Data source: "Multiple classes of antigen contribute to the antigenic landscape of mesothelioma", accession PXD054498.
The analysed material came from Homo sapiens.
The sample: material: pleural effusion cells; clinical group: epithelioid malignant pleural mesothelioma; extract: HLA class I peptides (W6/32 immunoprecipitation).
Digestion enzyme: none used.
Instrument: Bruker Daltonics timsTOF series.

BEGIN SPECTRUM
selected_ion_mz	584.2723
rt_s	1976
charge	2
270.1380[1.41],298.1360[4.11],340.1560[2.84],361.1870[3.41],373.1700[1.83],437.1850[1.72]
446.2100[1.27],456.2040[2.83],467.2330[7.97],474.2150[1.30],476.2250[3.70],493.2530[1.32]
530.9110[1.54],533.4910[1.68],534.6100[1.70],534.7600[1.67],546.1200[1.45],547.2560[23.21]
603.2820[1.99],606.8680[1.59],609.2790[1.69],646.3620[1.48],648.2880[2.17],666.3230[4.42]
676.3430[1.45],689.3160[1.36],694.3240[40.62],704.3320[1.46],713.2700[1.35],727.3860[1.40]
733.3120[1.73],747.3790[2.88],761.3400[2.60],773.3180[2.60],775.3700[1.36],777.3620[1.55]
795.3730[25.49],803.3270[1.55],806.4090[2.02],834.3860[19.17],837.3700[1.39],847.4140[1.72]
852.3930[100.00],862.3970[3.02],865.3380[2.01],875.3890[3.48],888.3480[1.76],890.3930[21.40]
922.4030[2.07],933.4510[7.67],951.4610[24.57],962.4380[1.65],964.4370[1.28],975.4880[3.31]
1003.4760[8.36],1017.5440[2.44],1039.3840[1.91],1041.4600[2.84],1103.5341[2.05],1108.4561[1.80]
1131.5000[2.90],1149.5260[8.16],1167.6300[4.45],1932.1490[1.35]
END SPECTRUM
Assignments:
ion	m/z
y3 +DRW	476.2250
y4 +A	547.2560
y5 +F	694.3240
y6 +T	795.3730
y7 +G	852.3930
y8 +V	951.4610
b4	373.1700
b5 +T	474.2150
y6-H2O	777.3620
y7-H2O	834.3860
y8-H2O	933.4510
y8-H2O^2+	467.2330
b3-H2O	298.1360
b5-H2O	456.2040
Interpretation: DTVGTFADRW (prob. 99%)
Modified residues: none
Chemical formula: C52H74N14O17
Precursor mass error: -4.8 ppm
Bonds covered: 6 of 9
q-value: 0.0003
Source protein: Protein Shroom2 (SHROOM2, Q13796)
Position in protein: 789-798